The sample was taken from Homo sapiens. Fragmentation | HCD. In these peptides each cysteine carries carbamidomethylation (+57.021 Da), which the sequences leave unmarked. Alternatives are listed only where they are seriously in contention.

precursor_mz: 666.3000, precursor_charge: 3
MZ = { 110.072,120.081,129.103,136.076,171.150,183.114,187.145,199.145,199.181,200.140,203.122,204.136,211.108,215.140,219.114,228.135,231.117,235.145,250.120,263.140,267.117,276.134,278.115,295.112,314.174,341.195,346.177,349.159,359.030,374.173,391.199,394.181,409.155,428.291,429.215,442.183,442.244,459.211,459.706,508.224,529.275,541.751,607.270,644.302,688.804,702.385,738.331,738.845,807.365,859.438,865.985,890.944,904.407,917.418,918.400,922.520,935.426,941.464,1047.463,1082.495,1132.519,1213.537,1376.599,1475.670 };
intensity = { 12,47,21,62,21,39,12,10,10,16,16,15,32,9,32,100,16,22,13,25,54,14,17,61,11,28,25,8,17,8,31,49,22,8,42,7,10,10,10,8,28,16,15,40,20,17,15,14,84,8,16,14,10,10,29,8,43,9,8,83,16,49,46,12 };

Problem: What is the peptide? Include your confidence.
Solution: LNYMVYMFQYDSTHGK (secure)

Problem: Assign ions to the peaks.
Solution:
204.136  y(2)
341.195  y(3)
442.244  y(4)
529.275  y(5)
644.302  y(6)
807.365  y(7)
935.426  y(8)
1082.495  y(9)
541.751  y(9)++
1213.537  y(10)
607.270  y(10)++
1376.599  y(11)
688.804  y(11)++
1475.670  y(12)
738.331  y(12)++
228.135  b(2)
391.199  b(3)
129.103  y(1)-H2O
917.418  y(8)-H2O
918.400  y(8)-NH3
459.211  y(8)-H2O++
459.706  y(8)-NH3++
211.108  b(2)-NH3
374.173  b(3)-NH3
200.140  a(2)
203.122  internal MV-CO
231.117  internal MV
235.145  internal VY-CO
250.120  internal NY-CO
263.140  internal VY
267.117  internal YM-CO
276.134  internal FQ
278.115  internal NY
295.112  internal YM
394.181  internal YMV
409.155  internal NYM
442.183  internal YMF
508.224  internal NYMV
110.072  Imm-H
120.081  Imm-F
136.076  Imm-Y

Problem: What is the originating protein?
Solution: Glyceraldehyde-3-phosphate dehydrogenase (GAPDH, P04406), residues 40 to 55.